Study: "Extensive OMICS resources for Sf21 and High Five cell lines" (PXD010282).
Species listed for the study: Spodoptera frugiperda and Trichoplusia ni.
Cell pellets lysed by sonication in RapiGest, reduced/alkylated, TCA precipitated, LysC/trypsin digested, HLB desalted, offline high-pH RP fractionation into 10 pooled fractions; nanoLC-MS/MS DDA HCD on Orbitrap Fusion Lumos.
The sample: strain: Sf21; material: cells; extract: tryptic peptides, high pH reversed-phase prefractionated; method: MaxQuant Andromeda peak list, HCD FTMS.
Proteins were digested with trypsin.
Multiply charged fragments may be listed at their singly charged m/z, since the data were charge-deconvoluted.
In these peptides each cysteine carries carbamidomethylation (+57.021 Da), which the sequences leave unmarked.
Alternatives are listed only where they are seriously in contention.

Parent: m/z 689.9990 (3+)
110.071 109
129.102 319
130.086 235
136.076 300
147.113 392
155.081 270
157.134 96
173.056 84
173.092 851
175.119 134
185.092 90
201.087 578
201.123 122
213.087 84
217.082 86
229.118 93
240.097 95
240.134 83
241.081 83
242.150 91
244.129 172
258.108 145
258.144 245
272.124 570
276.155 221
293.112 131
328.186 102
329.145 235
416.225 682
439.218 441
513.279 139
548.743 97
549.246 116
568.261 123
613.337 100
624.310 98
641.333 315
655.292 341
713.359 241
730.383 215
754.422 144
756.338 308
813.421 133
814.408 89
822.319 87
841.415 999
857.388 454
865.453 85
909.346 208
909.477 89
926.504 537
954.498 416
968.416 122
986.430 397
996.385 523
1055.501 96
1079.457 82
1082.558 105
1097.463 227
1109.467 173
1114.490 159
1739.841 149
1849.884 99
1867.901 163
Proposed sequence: AEQIRDQIQETTSEYEK (99%)
Modified residues: none; Molecular formula: C86H138N24O35; Theoretical neutral mass: 2066.9756 Da; Precursor error: -0.2 ppm; Matched intensity: 66%; Backbone bonds with an ion: 13 of 16; Organism: Spodoptera frugiperda
Explained peaks:
y1-H2O: 129.102
y1-NH3: 130.086
imm Y: 136.076
y1: 147.113
a2: 173.092
b2: 201.087
SE internal: 217.082
EQ-H2O internal: 240.097
QI internal: 242.150
EQ internal: 258.108
y2-H2O: 258.144
y2: 276.155
EY internal: 293.112
b3: 329.145
y3: 439.218
QIRD internal: 513.279
y9-H2O 2+: 548.743
y9-H2O 2+ isotope: 549.246
y4: 568.261
y5: 655.292
b6: 713.359
y6: 756.338
a7: 813.421
b7: 841.415
y7: 857.388
a8: 926.504
b8: 954.498
y8-H2O: 968.416
y8: 986.430
b9: 1082.558
y9-NH3: 1097.463
y9: 1114.490
y14: 1739.841
y15-H2O: 1849.884
y15: 1867.901